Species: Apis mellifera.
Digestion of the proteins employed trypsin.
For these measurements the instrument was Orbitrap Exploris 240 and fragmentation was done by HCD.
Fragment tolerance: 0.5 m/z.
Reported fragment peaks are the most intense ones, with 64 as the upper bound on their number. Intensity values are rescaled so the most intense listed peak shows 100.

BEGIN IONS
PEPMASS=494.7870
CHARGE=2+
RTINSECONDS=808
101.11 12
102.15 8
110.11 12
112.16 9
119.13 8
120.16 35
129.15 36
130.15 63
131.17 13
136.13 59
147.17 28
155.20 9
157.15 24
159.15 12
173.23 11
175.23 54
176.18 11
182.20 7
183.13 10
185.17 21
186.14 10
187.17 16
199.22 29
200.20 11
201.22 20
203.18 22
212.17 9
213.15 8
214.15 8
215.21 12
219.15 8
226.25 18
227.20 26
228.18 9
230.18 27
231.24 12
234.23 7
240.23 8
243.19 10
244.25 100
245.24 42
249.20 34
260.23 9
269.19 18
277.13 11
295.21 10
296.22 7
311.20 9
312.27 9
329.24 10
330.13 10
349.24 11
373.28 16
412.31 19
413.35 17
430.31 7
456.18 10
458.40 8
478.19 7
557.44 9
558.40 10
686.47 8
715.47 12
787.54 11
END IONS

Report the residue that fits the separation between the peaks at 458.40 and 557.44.
It works out to 99.04, which fits valine (V) (residue mass 99.07).

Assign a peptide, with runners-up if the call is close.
{"TTTQVTIPK": 0.98}

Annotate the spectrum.
129.15: y1-18; 130.15: y1-17; 147.17: y1; 175.23: a2; 185.17: b2-18; 203.18: b2; 226.25: y2-18; 227.20: y2-17; 244.25: y2; 458.40: y4; 557.44: y5

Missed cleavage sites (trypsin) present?
No site was missed.

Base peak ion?
The peak at m/z 244.25 comes from y2, that is, the last 2 residues (PK), charge 1+.